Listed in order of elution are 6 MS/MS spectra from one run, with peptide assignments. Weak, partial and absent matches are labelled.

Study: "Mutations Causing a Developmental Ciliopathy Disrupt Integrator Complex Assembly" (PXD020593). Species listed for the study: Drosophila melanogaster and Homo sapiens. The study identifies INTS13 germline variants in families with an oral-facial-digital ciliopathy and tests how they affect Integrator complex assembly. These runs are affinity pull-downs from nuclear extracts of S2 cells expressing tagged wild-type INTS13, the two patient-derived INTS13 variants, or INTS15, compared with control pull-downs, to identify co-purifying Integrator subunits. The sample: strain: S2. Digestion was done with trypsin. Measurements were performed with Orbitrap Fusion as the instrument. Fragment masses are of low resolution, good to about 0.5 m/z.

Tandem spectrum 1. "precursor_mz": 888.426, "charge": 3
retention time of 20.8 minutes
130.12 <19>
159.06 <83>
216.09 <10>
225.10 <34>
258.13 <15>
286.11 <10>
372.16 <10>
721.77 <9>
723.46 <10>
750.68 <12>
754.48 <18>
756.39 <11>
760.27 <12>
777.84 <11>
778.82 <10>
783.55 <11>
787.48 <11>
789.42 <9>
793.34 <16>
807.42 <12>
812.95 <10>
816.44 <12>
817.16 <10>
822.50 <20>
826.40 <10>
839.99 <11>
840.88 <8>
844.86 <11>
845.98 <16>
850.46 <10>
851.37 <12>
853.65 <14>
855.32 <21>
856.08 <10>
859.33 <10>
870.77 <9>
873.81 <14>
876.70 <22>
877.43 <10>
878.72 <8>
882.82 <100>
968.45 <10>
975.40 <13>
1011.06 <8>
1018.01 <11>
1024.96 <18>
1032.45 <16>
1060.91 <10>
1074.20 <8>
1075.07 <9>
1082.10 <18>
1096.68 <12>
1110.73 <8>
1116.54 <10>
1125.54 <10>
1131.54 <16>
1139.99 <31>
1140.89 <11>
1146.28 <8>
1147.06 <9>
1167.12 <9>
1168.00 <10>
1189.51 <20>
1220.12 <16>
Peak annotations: no ion series assigned
First choice: no peptide assigned
Neutral mass: 2662.256 Da

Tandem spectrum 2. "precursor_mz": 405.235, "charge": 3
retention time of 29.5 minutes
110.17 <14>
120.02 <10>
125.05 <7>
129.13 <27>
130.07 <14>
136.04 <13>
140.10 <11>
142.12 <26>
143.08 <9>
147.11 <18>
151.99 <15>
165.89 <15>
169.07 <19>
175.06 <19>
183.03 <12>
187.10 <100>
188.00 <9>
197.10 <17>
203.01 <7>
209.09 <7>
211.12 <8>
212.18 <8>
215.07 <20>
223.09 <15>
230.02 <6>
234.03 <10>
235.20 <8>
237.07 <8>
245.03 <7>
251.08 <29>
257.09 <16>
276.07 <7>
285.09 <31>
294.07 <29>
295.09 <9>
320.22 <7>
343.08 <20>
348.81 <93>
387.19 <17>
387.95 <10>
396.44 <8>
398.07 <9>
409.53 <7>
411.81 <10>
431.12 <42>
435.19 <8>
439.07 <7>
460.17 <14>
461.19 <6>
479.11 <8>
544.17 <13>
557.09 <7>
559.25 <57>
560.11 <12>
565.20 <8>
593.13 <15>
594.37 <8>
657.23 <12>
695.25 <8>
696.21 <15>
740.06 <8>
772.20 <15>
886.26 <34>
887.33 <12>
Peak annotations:
  147.11 y1 +K
  294.07 y2 +F
  431.12 y3 +H
  544.17 y4 +L
  657.23 y5 +L
  772.20 y6 +D
  886.26 y7 +N
  215.07 b2 +LT
  557.09 b5 +LND
  276.07 y2-H2O
  320.22 y5-H2O^2
  197.10 b2-H2O
  187.10 a2
  120.02 immonium F
  887.33 y7 iso1
First choice: LTLNDLLHFK
Assignment confidence: 0.98
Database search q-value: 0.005
Neutral mass: 1212.683 Da
Order not shown by the fragments: L1-T2

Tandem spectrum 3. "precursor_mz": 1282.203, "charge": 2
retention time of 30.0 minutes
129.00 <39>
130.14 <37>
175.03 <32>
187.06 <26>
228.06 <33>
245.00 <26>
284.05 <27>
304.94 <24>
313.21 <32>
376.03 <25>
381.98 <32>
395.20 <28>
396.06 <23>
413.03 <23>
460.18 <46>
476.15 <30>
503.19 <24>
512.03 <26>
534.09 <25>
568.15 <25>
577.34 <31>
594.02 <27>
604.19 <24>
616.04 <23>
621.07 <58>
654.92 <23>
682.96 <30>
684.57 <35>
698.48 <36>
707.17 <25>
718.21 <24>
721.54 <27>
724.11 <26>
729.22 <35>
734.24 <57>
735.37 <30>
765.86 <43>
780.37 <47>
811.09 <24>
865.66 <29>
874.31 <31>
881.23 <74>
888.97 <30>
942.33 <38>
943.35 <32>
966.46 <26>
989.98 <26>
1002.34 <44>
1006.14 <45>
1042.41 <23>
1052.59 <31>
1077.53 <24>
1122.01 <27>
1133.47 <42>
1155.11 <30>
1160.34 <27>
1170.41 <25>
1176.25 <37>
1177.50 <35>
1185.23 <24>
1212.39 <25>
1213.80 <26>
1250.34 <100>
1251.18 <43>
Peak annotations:
  942.33 y8
  621.07 b5
  734.24 b6 +I
  881.23 b7 +M(ox)
  1077.53 b9 +PV
  129.00 y1-H2O
  604.19 b5-NH3
  735.37 b6 iso1
First choice: KYETVIM(ox)PVFGIQVPFHISTIK
Assignment confidence: 0.90
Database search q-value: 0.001
Neutral mass: 2562.391 Da
Order not shown by the fragments: K1-V5, P8-V9, F10-V14, P15-K22

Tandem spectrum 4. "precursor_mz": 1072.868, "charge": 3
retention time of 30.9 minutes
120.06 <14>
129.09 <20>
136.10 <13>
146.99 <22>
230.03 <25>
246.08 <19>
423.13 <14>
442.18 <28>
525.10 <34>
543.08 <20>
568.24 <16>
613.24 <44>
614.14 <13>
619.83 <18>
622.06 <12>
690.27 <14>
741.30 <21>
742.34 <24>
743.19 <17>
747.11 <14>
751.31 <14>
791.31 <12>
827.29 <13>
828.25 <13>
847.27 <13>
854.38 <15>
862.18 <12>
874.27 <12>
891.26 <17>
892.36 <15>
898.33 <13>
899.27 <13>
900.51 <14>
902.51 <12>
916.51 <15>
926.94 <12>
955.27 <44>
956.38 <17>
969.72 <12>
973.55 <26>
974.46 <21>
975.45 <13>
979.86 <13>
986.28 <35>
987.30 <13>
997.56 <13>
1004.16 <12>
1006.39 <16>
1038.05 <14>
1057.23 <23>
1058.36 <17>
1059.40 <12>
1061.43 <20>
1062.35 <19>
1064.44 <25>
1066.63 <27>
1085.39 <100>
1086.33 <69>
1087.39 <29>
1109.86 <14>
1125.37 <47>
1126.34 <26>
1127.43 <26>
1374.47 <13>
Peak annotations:
  146.99 y1 +K
  246.08 y2 +V
  751.31 y7
  898.33 y8 +M(ox)
  955.27 y9 +G
  1125.37 y11 +GL
  619.83 y12^2 +L
  986.28 b9
  1085.39 b10 +V
  543.08 b10^2
  916.51 b17^2
  442.18 y4-H2O
  120.06 immonium F
  956.38 y9 iso1
  987.30 b9 iso1
  1086.33 b10 iso1
  1126.34 y11 iso1
First choice: SNTLADRDIVPSEQTFGFLGLGM(ox)M(ox)GSTIVK
Assignment confidence: 0.90
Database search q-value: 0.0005
Neutral mass: 3215.582 Da
Order not shown by the fragments: S1-I9, P11-G17, G20-L21, M24-I28

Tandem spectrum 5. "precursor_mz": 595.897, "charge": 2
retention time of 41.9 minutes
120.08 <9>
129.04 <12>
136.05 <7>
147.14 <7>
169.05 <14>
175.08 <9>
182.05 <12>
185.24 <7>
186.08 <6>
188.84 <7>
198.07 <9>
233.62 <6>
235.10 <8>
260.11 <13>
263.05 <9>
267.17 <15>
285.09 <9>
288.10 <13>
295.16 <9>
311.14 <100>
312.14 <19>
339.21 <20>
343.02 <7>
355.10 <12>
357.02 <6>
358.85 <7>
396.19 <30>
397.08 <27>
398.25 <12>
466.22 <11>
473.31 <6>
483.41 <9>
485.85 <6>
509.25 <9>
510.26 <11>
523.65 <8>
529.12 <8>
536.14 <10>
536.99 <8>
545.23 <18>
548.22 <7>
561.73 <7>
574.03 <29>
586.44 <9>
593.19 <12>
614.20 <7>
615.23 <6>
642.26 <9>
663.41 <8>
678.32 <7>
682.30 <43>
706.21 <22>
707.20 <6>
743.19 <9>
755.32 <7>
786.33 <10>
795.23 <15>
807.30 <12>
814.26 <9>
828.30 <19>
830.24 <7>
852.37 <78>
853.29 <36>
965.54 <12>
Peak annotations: no ion series assigned
First choice: unidentified
Neutral mass: 1189.779 Da

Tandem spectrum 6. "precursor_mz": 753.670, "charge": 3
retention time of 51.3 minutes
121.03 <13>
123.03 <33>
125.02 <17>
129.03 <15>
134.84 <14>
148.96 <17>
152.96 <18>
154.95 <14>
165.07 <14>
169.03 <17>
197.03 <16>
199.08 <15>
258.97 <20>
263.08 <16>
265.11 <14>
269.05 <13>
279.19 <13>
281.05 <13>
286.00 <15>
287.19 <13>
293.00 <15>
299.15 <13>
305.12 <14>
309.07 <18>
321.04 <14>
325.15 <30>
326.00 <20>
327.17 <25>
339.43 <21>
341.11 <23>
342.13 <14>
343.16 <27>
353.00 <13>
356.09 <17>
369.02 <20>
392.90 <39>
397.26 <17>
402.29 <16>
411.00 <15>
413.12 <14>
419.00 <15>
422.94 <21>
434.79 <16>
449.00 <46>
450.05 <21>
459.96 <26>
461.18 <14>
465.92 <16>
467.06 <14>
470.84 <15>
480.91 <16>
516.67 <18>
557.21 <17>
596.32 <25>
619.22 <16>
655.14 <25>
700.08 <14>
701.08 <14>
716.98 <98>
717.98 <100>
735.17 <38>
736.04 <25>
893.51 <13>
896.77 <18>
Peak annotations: no ion series assigned
First choice: unassigned
Neutral mass: 2257.988 Da